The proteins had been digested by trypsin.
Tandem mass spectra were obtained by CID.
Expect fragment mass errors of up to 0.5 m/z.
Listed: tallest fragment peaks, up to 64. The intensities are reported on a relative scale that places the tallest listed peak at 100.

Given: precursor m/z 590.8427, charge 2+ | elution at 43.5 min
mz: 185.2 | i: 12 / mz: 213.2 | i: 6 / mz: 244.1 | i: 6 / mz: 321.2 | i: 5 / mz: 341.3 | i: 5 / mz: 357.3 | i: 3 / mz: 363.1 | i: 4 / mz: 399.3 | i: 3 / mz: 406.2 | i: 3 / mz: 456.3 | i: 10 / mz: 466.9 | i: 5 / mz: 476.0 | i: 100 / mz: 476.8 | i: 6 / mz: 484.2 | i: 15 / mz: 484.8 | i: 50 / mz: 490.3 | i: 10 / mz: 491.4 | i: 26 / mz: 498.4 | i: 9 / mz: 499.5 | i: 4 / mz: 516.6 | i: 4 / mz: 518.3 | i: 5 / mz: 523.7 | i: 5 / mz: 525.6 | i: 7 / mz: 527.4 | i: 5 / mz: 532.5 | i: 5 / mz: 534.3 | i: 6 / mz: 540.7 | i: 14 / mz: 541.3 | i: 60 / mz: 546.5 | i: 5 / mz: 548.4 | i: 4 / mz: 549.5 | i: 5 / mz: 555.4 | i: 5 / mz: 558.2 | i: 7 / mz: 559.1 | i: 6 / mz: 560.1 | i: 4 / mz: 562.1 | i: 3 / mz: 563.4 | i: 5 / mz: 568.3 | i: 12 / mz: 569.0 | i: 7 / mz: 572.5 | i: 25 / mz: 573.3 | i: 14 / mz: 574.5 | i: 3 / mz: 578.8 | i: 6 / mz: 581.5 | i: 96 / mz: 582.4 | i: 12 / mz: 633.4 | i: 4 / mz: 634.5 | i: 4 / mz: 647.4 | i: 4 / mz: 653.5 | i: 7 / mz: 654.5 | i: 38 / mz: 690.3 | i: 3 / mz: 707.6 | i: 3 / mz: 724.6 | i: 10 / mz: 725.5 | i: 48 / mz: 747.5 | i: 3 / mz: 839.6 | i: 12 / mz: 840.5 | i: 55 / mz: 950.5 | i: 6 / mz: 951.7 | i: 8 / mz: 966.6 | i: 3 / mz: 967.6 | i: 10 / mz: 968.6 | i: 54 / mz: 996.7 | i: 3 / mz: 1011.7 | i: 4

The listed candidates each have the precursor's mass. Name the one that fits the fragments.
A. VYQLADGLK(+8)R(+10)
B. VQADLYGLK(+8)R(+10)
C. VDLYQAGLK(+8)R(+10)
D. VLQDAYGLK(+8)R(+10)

D
Compare the matched b and y ions: 8 for A, 11 for B, 11 for C and 18 for D.

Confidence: 0.99
Assignments:
m/z 321.2: y2
m/z 491.4: y4
m/z 654.5: y5
m/z 725.5: y6
m/z 840.5: y7
m/z 968.6: y8
m/z 484.8: y8(2+)
m/z 541.3: y9(2+)
m/z 213.2: b2
m/z 341.3: b3
m/z 456.3: b4
m/z 527.4: b5
m/z 690.3: b6
m/z 747.5: b7
m/z 996.7: b9
m/z 950.5: y8-H2O
m/z 951.7: y8-NH3
m/z 476.0: y8-H2O(2+)
m/z 185.2: y1 or a2
m/z 581.5: prec-H2O(2+)